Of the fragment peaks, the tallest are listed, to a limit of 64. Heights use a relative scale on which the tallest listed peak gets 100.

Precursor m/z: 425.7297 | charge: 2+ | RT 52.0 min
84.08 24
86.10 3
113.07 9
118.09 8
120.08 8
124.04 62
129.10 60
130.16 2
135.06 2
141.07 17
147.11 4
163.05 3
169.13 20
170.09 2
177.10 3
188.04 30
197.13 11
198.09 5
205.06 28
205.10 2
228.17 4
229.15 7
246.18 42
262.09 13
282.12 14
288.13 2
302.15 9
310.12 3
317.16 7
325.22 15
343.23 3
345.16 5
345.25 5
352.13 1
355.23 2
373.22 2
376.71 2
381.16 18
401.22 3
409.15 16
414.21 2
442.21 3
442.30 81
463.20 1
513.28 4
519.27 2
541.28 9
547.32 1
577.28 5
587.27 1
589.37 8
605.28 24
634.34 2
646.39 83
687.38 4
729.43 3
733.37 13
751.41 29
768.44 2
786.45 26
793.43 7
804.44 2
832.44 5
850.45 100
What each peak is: 850.45 precursor, 646.39 y6, 442.30 y4, 246.18 y2, 205.06 b2, 84.08 immonium K-NH3, 605.28 b6, 381.16 a4, 141.07 b2-CH4SO, 409.15 b4, 325.22 PVK internal, 262.09 b3, 733.37 b7, 302.15 GFP internal, 541.28 b6-CH4SO, 589.37 y5, 118.09 y1, 120.08 immonium F, 229.15 y2-NH3, 793.43 y7, 345.25 y3, 577.28 a6, 345.16 b4-CH4SO, 198.09 b3-CH4SO, 228.17 y2-H2O, 401.22 GFPV internal, 729.43 y7-CH4SO, 442.21 b5-CH4SO, 587.27 b6-H2O, 352.13 M[+15.9949]GF internal
Rank 1: GM[+15.9949]GFPVKV
Certainty: 99%
Formula: C39H63N9O10S
Explained intensity: 63%
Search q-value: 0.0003
Protein: General transcription factor II-I (GTF2I, P78347)
Protein's organism: Homo sapiens
Order taken from the database: none

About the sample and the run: Taxon: Homo sapiens. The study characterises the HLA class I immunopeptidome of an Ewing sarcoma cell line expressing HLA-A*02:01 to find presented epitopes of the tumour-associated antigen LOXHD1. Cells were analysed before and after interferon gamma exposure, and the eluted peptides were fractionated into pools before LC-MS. Enzyme: none (no digestion step). Instrument | Orbitrap Fusion.